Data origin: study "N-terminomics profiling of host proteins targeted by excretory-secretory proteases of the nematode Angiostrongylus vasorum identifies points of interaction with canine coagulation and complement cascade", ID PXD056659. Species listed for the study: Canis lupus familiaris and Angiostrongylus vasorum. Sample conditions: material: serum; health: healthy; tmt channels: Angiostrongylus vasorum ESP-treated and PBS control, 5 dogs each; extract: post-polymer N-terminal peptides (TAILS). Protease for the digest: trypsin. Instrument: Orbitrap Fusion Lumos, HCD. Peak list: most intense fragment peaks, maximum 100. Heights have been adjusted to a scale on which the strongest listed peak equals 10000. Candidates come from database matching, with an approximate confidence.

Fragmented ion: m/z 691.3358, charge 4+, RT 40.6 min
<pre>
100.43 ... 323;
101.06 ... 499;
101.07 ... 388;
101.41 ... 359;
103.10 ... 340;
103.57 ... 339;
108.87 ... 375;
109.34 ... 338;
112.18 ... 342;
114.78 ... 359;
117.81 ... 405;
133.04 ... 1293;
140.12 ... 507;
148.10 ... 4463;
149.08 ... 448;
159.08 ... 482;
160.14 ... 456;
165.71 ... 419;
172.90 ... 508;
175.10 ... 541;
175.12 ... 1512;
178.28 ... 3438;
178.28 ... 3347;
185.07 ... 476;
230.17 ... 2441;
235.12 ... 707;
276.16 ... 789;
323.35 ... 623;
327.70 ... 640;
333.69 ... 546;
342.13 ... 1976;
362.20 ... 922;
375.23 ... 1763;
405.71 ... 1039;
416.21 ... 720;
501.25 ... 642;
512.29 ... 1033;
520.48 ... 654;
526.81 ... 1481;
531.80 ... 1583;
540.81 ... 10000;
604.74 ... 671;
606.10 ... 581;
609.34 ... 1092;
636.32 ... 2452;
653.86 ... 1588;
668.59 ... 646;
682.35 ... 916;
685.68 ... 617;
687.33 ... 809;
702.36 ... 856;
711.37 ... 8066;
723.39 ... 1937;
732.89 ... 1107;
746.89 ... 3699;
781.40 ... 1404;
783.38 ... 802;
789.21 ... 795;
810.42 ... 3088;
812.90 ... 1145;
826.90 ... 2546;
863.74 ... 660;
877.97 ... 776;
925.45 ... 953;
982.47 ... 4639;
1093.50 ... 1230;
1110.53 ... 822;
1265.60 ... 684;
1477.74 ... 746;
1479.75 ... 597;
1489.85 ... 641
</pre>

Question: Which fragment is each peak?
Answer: 175.12 -> y1 +R; 276.16 -> y2 +T; 375.23 -> y3 +V; 512.29 -> y4 +H; 609.34 -> y5 +P; 333.69 -> y6++ +G; 723.39 -> y7 +G; 362.20 -> y7++; 810.42 -> y8 +S; 405.71 -> y8++; 925.45 -> y9 +D; 982.47 -> y10 +G; 1110.53 -> y11 +Q; 636.32 -> b4; 540.81 -> b6++ +SK[+229.1629]; 653.86 -> b8++ +PE; 711.37 -> b9++ +D; 746.89 -> b10++ +A; 826.90 -> b11++ +C[+57.0215]; 1093.50 -> y11-NH3; 531.80 -> b6-H2O++; 702.36 -> b9-H2O++; 235.12 -> int PH; 342.13 -> int PED; 101.07 -> Imm-Q; 133.04 -> Imm-C(cam); 230.17 -> cleaved tag

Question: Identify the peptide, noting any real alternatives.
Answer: [+229.1629]-AGYDSK[+229.1629]PEDAC[+57.0215]QGDSGGPHVTR
Probability correct: 0.99

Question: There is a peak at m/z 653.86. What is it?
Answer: The peak at m/z 653.86 is the ion b8++, which here means the first 8 residues (AGYDSKPE), charge 2+.

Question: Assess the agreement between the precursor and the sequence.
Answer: +0.3 ppm, based on a calculated m/z of 691.3356.

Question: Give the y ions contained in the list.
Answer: y1, y2, y3, y4, y5, y6, y7, y8, y9, y10 and y11.